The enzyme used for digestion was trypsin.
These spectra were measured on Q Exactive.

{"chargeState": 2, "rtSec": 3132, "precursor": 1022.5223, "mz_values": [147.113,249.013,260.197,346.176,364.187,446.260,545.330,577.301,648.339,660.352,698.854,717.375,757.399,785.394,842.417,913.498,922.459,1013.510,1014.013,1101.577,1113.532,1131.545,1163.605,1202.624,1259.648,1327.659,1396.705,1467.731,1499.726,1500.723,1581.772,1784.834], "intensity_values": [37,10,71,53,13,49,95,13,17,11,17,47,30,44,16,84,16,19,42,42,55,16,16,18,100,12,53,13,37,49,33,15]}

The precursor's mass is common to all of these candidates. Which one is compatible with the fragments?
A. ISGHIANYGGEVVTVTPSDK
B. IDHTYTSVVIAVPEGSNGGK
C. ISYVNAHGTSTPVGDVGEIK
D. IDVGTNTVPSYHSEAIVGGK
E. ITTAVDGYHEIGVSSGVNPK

Selected: C, ISYVNAHGTSTPVGDVGEIK. Count of matched b and y ions: 2 for A, 1 for B, 24 for C, 2 for D and 1 for E.

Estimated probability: 99%
Annotated peaks:
y13 1259.648
y5 545.330
y9 913.498
y2 260.197
b11-H2O 1113.532
b3-H2O 346.176
y14 1396.705
y4 446.260
b15 13C 1500.723
y7 717.375
b7 785.394
y11 1101.577
precursor-NH3^2 1014.013
y1 147.113
b15 1499.726
y16 1581.772
a7 757.399
precursor-H2O^2 1013.510
y12 1202.624
y14^2 698.854
b6 648.339
b8 842.417
y18^2 922.459
b11 1131.545
b18 1784.834
b3 364.187
y15 1467.731
b5 577.301
b13 1327.659
y6 660.352